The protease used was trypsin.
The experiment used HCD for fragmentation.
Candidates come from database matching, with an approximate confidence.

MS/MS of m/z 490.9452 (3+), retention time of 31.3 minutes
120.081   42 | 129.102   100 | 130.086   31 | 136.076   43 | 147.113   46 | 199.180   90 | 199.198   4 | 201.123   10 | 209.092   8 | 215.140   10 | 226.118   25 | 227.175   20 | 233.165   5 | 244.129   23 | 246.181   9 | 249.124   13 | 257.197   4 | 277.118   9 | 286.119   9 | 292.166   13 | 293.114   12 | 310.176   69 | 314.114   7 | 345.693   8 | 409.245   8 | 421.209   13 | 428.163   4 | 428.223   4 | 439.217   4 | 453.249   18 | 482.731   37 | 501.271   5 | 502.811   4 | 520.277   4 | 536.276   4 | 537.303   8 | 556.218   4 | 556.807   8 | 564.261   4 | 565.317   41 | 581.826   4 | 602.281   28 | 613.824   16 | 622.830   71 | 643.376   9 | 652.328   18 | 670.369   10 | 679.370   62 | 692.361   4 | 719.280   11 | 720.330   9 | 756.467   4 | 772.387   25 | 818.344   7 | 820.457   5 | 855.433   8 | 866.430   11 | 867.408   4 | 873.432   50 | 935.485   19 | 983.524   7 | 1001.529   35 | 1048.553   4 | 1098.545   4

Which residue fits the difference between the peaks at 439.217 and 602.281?
That is a gap of 163.064, so it matches tyrosine (Y) (residue mass 163.063).

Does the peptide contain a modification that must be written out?
No modifications to list.

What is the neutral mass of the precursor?
1469.814 Da, obtained as 3 × (m/z − 1.00728).

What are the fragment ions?
129.102 (y1-H2O); 199.180 (a2); 622.830 (y10++); 310.176 (y2); 679.370 (y11++); 873.432 (y7); 147.113 (y1); 136.076 (imm. Y); 565.317 (y9++); 1001.529 (y8); 130.086 (y1-NH3); 602.281 (y4); 772.387 (y6); 244.129 (int DK); 227.175 (b2); 453.249 (y11+++); 613.824 (y10-H2O++); 292.166 (y2-H2O); 421.209 (y3-H2O); 293.114 (int YE); 670.369 (y11-H2O++); 556.807 (y9-NH3++); 983.524 (y8-H2O); 501.271 (y8++); 756.467 (b7); 439.217 (y3); 257.197 (int KK)

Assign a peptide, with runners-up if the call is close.
LLDKKTGLYEYK (confident, 99%)